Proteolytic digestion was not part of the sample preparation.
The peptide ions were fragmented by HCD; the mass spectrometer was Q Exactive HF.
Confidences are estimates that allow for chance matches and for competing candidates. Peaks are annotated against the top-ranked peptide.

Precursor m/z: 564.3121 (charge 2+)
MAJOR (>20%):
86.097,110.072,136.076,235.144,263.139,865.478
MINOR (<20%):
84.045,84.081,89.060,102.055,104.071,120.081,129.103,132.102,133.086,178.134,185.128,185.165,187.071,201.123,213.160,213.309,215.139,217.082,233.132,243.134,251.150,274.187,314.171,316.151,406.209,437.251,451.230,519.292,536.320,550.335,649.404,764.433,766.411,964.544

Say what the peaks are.
86.097 is immonium L/I; 136.076 is immonium Y; 185.165 is internal-VL-28; 201.123 is internal-VT; 213.160 is internal-VL; 217.082 is internal-TD; 235.144 is a2; 263.139 is b2; 274.187 is y2; 316.151 is internal-VTD; 437.251 is y3; 550.335 is y4; 649.404 is y5; 764.433 is y6; 865.478 is y7; 964.544 is y8

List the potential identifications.
1. YVTDVLYRV (confidence 0.99)

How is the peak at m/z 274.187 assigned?
For m/z 274.187, the assignment is y2: the last 2 residues (RV), charge 1+.

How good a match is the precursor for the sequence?
m/z calculated: 564.3084. Resulting error: +6.5 ppm.

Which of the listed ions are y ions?
y2, y3, y4, y5, y6, y7 and y8.

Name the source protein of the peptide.
Serine/threonine-protein kinase SMG1 (SMG1, Q96Q15), residues 428 to 436.